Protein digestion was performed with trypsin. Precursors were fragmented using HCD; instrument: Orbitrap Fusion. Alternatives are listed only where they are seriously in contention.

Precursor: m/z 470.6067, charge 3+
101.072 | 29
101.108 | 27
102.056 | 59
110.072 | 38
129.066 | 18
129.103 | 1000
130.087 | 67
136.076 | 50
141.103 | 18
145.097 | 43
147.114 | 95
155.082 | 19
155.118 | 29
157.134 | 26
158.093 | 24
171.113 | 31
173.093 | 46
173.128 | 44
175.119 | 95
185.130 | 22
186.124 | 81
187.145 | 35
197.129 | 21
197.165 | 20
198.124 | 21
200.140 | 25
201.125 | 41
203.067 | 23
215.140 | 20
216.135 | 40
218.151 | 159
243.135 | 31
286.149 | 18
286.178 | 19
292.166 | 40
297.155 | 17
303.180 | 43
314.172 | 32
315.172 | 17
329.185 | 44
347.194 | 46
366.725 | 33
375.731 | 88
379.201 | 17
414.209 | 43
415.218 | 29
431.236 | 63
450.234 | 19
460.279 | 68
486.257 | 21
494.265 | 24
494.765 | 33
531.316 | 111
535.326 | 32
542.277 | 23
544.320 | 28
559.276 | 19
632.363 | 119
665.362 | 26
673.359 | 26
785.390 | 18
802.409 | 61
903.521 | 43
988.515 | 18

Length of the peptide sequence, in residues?
13 residues.

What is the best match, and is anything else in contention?
* SKYKASITALEAK | 0.99

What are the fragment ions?
immonium K (101.11), immonium E (102.06), y1-H2O (129.10), y1-NH3 (130.09), immonium Y (136.08), y1 (147.11), b2-H2O (198.12), y2-H2O (200.14), y2-NH3 (201.13), b2 (216.14), y2 (218.15), ITA internal (286.18), ALE internal (314.17), y3-H2O (329.19), y3 (347.19), b3 (379.20), TALE internal (415.22), YKAS internal (450.23), y4 (460.28), y5 (531.32), y6 (632.36), b6 (665.36), y9 (903.52)

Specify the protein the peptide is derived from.
Myosin-9 (MYH9, P35579), residues 1803 to 1815.

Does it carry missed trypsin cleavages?
The number of missed sites is 2: after K2 and K4.

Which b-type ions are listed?
b2, b3 and b6.